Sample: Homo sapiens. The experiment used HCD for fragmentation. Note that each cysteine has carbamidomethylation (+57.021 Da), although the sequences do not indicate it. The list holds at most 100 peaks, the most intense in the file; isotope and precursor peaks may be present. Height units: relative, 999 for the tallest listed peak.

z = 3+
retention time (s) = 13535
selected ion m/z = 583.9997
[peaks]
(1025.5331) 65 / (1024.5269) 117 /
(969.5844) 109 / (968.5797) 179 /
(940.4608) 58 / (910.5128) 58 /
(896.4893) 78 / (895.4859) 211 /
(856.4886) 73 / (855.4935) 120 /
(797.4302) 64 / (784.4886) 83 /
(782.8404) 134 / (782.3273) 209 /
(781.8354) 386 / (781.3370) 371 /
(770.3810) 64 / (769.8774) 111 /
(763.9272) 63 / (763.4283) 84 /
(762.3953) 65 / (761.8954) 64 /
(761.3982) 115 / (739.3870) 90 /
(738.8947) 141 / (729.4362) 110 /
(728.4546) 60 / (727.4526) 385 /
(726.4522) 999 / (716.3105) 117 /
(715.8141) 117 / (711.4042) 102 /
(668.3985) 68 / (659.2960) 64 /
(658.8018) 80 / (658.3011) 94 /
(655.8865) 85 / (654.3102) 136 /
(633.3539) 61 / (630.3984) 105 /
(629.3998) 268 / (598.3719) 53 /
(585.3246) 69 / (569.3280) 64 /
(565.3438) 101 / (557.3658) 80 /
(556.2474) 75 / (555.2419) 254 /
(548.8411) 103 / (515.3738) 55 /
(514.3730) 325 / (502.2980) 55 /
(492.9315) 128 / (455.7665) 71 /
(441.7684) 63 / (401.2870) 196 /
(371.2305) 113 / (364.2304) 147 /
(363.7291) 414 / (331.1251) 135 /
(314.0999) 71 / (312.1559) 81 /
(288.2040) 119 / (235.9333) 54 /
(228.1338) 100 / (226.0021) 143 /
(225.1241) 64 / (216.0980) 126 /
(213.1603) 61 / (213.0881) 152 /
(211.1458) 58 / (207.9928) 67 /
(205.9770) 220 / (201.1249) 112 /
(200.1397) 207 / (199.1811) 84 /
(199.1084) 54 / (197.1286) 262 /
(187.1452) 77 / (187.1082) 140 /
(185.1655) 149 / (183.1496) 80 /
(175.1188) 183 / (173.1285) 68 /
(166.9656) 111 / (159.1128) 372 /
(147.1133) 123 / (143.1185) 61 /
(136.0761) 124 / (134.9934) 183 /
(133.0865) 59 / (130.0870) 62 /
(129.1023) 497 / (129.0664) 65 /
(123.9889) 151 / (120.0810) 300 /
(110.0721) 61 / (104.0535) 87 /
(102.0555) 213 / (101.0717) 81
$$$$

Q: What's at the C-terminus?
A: Arginine (R)

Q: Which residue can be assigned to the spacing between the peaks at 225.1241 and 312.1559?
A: The distance between the peaks is 87.0318, which fits the residue mass of serine (S), 87.0320.

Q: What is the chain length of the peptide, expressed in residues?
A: It has 15 residues.

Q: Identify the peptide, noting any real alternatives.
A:
* (-17.03)-QISQDVKLEPDILLR [99%]

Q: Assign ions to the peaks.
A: y1 (175.12), y2 (288.20), y3 (401.29), y4 (514.37), y5 (629.40), y6 (726.45), y6++ (363.73), y7 (855.49), y8 (968.58), y9++ (548.84), y10++ (598.37), y11++ (655.89), y13++ (763.43), b2 (225.12), b3 (312.16), b5 (555.24), b6 (654.31), b8 (895.49), b9 (1024.53), y12-NH3++ (711.40), a2 (197.13), int. SQD (331.13), int. KLE (371.23), immonium Q (101.07), immonium E (102.06), y6++ isotope (364.23), y4 isotope (515.37), b5 isotope (556.25), y5 isotope (630.40), y6 isotope (727.45), y6 2nd isotope (728.45), y13++ isotope (763.93), b8 isotope (896.49), y8 isotope (969.58), b9 isotope (1025.53)

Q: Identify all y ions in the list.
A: y1, y2, y3, y4, y5, y6, y7, y8, y9, y10, y11 and y13.

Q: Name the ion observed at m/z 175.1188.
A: m/z 175.1188 is identified as y1, representing the last residue (R), charge 1+.

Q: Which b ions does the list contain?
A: b2, b3, b5, b6, b8 and b9.